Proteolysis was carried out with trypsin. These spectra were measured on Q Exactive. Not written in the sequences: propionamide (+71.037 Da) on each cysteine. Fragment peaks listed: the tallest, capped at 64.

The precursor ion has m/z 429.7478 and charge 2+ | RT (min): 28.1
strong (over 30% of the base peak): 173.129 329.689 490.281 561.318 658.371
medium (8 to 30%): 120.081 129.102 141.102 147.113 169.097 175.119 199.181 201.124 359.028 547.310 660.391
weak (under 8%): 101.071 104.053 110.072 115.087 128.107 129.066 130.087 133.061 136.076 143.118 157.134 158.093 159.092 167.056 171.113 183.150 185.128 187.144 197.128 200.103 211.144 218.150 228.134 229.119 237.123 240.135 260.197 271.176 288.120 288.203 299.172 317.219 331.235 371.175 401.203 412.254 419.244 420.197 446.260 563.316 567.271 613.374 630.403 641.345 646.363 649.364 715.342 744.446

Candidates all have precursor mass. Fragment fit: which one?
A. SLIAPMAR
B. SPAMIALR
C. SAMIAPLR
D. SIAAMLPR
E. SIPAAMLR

E fits best.

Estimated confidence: 0.99
Ion assignments:
* 173.129 = a2+
* 561.318 = y5+
* 658.371 = y6+
* 329.689 = y6++
* 490.281 = y4+
* 175.119 = y1+
* 141.102 = int PA-CO
* 201.124 = b2+
* 169.097 = int PA
* 240.135 = int PAA
* 271.176 = y2-NH3+
* 419.244 = y3+
* 371.175 = int PAAM
* 183.150 = int IP-CO
* 158.093 = y1-NH3+
* 641.345 = y6-NH3+
* 288.203 = y2+
* 211.144 = int IP
* 104.053 = imm. M